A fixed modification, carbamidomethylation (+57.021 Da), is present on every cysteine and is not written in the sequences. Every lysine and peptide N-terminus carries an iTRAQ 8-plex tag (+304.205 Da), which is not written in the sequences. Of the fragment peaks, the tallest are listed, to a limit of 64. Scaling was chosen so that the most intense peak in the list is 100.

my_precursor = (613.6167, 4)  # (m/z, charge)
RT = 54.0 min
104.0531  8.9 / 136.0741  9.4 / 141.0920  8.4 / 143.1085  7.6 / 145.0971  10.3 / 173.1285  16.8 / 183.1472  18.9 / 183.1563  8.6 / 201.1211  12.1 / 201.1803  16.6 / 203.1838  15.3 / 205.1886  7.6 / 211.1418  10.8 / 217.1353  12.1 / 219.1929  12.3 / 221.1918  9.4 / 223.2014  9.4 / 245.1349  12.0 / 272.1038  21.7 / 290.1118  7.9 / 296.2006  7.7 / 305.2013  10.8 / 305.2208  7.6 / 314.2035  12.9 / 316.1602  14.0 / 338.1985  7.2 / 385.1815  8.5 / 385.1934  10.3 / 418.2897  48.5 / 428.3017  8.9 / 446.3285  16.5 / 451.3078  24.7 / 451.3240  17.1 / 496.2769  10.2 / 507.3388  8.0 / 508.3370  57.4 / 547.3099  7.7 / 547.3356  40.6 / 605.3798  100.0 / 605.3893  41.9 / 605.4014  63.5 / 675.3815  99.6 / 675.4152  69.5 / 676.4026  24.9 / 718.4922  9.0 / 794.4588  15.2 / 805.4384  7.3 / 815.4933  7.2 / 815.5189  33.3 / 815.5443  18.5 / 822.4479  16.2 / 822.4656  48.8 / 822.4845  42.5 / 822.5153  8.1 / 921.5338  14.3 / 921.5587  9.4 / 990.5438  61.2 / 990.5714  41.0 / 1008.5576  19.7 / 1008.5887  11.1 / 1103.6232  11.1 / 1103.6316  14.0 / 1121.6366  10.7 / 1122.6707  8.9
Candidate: LEQFVSILMASIPLPGK
Probability correct: 0.99
Modifications: only the fixed ones
Molecular formula: C100[13C]14H191N25[15N]2O29S
Theoretical neutral mass: 2450.4432 Da
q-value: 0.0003
Source protein: Purine nucleoside phosphorylase (PNP, A0ABI7XWD4)
Protein positions: 285-301
Organism: Felis catus
Measured neutral mass: 2450.438 Da
Peak identities: 104.0531: imm(M) | 314.2035: internal SIL | 418.2897: b1 | 451.3240: y1 | 508.3370: y2 | 547.3356: b2 | 605.3893: y3 | 675.3815: b3 | 805.4384: b4-NH3 | 815.4933: y13^2 | 815.5189: y5 | 822.4656: b4 | 921.5338: b5 | 990.5438: b6-H2O | 1008.5576: b6 | 1008.5887: y16-H2O^2 | 1103.6316: b7-H2O | 1121.6366: b7

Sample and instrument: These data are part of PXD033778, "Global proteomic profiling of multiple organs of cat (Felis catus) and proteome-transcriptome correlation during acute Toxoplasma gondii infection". Organism: Felis catus. Conditions of this sample: time: 7 days post-infection. Cleaved with trypsin. Spectrometer: TripleTOF 5600.